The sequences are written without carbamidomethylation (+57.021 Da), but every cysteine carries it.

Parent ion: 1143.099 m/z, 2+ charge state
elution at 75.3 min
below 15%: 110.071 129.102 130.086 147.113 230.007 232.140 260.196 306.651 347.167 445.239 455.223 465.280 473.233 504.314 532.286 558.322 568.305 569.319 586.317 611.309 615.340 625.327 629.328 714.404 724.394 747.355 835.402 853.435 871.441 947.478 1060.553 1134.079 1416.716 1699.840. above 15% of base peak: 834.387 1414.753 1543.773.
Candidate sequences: {"IGTSGGIGVEPGTVIISSEAIDGR": "very likely, 90%"}
Calculated monoisotopic mass: 2284.1911 Da; Intensity explained: 76%; Source protein: Uridine phosphorylase (Dmel\CG3788, Q8T8S2); Stretches of unproven order: I1-G6, G8-V9, P11-V14, S18-I21, G23-R24
Fragment annotation: {"232.14": "y2", "347.17": "y3", "445.24": "a6", "455.22": "b6-H2O", "473.23": "b6", "558.32": "a7", "568.31": "b7-H2O", "586.32": "b7", "625.33": "b8-H2O", "724.39": "b9-H2O", "747.36": "y7", "834.39": "y8", "853.44": "b10-H2O", "871.44": "b10", "947.48": "y9", "1060.55": "y10", "1134.08": "p-H2O^2", "1414.75": "y14", "1543.77": "y15"}

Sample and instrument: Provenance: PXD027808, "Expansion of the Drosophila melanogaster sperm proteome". The sample was prepared from Drosophila melanogaster. Sperm in LDS buffer with reducing agent, 1D SDS-PAGE, in-gel trypsin digestion; nano C18 EASY-spray column, 120 min acetonitrile gradient; Q Exactive, data-dependent Top 20 MS/MS. The sample: strain: w1118; material: sperm from seminal vesicles; time: 7 days old; medium: cornmeal medium. The digestion used trypsin. The mass spectrometer used for acquisition was Q Exactive.